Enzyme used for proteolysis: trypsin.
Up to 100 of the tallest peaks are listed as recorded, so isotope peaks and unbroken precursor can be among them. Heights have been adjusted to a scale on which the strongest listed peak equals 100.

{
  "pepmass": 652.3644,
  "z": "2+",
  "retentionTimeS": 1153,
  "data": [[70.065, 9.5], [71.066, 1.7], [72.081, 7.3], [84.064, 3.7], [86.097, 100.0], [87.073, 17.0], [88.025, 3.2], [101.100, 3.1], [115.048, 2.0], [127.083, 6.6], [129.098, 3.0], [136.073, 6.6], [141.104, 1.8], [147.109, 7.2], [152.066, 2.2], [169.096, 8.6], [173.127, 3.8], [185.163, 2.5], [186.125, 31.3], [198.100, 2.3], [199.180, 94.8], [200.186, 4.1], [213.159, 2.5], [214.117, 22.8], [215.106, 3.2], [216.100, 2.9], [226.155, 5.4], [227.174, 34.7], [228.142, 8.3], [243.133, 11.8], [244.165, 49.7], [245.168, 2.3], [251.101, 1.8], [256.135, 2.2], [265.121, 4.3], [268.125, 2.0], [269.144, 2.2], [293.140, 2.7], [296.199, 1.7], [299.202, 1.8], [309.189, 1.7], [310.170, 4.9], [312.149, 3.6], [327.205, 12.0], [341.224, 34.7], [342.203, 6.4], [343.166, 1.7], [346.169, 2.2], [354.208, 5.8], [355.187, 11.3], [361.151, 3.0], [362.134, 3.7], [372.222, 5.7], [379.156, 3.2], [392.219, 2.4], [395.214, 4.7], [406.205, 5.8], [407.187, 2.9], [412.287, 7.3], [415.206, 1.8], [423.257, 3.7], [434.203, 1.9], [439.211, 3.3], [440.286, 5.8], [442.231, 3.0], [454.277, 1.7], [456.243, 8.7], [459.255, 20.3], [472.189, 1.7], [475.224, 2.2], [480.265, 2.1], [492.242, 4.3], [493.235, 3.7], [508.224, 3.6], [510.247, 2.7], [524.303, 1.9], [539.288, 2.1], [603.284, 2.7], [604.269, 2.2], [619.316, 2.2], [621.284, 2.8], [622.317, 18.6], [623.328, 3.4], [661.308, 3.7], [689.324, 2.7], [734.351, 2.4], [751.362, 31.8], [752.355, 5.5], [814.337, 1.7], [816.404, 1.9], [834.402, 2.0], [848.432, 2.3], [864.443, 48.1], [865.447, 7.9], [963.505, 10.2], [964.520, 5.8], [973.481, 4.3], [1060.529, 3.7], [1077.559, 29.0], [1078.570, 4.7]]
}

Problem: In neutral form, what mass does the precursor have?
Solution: Neutral mass: 1302.714 Da; formula: (m/z − 1.00728) × 2.

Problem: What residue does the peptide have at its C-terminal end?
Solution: Lysine [K].

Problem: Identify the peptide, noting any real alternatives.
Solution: LINVLEYSQPK
Confidence in the match: 0.99

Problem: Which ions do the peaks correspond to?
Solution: {"147.109": "y1", "244.165": "y2", "372.222": "y3", "459.255": "y4", "622.317": "y5", "751.362": "y6", "864.443": "y7", "963.505": "y8", "1077.559": "y9", "539.288": "y9^2", "227.174": "b2", "341.224": "b3", "440.286": "b4", "226.155": "y2-H2O", "354.208": "y3-H2O", "442.231": "y4-NH3", "423.257": "b4-NH3", "199.180": "a2", "412.287": "a4", "185.163": "int(VL-CO)", "186.125": "int(NV-CO)", "213.159": "int(VL)", "214.117": "int(NV)", "216.100": "int(SQ)", "243.133": "int(LE)", "251.101": "int(YS)", "327.205": "int(INV)", "342.203": "int(VLE)", "361.151": "int(YSQ-H2O)", "379.156": "int(YSQ)", "456.243": "int(NVLE)", "493.235": "int(LEYS)", "70.065": "immonium P", "72.081": "immonium V", "86.097": "immonium L/I", "136.073": "immonium Y", "200.186": "a2 iso1", "245.168": "y2 iso1", "623.328": "y5 iso1", "752.355": "y6 iso1", "865.447": "y7 iso1", "964.520": "y8 iso1", "1078.570": "y9 iso1"}